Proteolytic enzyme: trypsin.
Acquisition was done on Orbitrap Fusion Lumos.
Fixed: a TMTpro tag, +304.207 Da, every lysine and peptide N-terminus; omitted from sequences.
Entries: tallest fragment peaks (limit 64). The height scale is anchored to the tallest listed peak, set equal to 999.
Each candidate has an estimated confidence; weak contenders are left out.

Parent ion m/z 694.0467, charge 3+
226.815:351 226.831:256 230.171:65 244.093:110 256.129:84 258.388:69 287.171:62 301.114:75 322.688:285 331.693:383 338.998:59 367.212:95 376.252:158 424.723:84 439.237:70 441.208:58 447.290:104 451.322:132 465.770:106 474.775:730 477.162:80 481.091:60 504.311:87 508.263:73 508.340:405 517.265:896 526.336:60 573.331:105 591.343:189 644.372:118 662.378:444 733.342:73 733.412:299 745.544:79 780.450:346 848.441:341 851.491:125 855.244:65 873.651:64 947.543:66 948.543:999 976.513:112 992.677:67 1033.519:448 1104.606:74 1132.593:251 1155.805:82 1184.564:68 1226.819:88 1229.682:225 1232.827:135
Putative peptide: AAGSAADQGVPASGQGK
Conf.: 99%
Alternative assignments: none found
Modified residues: only the fixed ones; Formula: C75[13C]14H148N22[15N]4O30; Monoisotopic mass: 2079.1206 Da; Precursor mass error: -1.1 ppm; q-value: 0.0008; Measured neutral mass: 2079.118 Da
Assigned peaks:
- int(DQ), 244.093
- int(PAS), 256.129
- int(DQG), 301.114
- b1, 376.252
- int(PASGQ), 441.208
- b2, 447.290
- y1, 451.322
- y7-H2O²⁺, 465.770
- y7²⁺, 474.775
- b3, 504.311
- y2, 508.340
- b4-H2O, 573.331
- b4, 591.343
- b5-H2O, 644.372
- b5, 662.378
- b6, 733.412
- y5, 780.450
- b7, 848.441
- y6, 851.491
- y7, 948.543
- b8, 976.513
- b9, 1033.519
- b10, 1132.593